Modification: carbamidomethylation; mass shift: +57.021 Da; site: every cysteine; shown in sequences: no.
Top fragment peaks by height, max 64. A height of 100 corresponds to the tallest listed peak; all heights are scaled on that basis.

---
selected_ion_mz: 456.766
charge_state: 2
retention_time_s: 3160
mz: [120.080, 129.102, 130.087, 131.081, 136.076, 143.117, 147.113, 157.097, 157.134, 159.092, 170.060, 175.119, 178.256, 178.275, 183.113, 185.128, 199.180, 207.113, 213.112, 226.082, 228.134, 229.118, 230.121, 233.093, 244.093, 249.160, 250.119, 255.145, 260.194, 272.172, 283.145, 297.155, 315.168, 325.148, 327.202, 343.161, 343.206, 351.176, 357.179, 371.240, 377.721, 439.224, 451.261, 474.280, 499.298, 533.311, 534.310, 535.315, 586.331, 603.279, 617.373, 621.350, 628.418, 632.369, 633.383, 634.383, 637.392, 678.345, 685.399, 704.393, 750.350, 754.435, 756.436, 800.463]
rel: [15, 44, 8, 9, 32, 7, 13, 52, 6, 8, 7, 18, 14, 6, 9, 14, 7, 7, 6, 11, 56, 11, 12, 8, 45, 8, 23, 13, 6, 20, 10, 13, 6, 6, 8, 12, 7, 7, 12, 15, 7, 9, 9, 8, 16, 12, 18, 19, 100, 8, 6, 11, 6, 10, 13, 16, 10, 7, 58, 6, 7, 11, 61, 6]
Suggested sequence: [+43.0058]-LAVSQVPR
Chance of being right: 0.90
Lower-ranked matches: none found
PTMs: carbamylation on the N-terminus
Formula: C39H69N13O12
Organism: Mus musculus
Marked peaks: 586.331 y5, 756.436 y7, 685.399 y6, 228.134 b2, 157.097 b1, 129.102 a1, 272.172 y2, 175.119 y1, 499.298 y4, 371.240 y3, 297.155 internal VSQ-H2O, 255.145 y2-NH3, 327.202 b3, 343.206 y6^2+, 315.168 internal VSQ

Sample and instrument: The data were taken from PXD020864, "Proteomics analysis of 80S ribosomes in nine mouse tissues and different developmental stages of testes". Species of origin: Mus musculus. The sample: material: kidney; time: adult; extract: 80S ribosome (monosome) proteins. The peptides result from digestion with trypsin. Precursors were fragmented using HCD; instrument: Orbitrap Fusion Lumos.